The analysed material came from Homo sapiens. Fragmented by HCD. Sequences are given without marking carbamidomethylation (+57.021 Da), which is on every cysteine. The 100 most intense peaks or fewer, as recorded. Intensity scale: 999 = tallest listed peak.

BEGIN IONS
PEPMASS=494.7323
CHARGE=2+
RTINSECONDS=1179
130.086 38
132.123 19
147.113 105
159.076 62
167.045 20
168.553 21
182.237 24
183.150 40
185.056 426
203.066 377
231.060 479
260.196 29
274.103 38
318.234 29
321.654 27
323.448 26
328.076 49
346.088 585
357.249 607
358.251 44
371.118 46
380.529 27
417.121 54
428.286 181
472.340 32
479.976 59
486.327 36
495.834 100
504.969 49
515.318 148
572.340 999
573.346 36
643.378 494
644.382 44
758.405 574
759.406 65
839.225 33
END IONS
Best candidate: DDDAGSAPLK
Est. probability: 99%
Monoisotopic mass: 987.4509 Da
Mass error: -0.9 ppm
Neutral mass: 987.450 Da
Residues whose order the peaks leave open: none
Peak identities:
y6: 572.340
y3: 357.249
b3: 346.088
y8: 758.405
y7: 643.378
b2: 231.060
a2: 203.066
y4: 428.286
y5: 515.318
y1: 147.113
y8 iso1: 759.406
internal SA: 159.076
b4: 417.121
b3-18: 328.076
y7 iso1: 644.382
y3 iso1: 358.251
y1-17: 130.086
y6 iso1: 573.346
y2: 260.196